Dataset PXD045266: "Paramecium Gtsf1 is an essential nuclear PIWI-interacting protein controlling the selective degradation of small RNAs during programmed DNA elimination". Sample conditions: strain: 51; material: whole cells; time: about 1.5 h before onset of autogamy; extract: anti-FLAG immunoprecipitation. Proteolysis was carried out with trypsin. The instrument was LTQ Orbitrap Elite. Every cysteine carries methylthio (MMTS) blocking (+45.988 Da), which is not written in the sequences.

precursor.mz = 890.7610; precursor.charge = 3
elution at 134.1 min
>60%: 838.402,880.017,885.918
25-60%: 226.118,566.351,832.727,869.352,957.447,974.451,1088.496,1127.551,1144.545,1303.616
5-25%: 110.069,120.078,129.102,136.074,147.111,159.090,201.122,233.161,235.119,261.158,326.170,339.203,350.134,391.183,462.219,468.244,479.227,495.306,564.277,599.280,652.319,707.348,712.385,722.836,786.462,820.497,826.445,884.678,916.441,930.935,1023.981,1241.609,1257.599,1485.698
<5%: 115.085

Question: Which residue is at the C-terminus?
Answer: That is lysine (K).

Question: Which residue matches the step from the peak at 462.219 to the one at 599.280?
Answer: The residue matching the gap of 137.061 is histidine (H), residue mass 137.059.

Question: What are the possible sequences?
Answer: GVPQIEVSFDLDENGIMNIHAEDK
Confidence: near certain, 99%

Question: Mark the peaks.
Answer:
110.069 imm H
129.102 a2
147.111 y1
339.203 int PQI
350.134 int SFD
391.183 y3
462.219 y4
468.244 int PQIE
479.227 y8^2+
564.277 y10^2+
599.280 y5
930.935 y16^2+
957.447 y8
974.451 y17^2+
1023.981 y18^2+
1088.496 y19^2+
1127.551 y10
1241.609 y11
1257.599 y22^2+

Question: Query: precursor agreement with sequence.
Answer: Since the calculated m/z is 890.7620, the error works out to -1.2 ppm.

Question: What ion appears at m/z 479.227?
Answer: Ion: y8^2+. m/z: 479.227. Corresponds to the last 8 residues (MNIHAEDK), charge 2+.

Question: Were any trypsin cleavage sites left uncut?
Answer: Zero missed sites.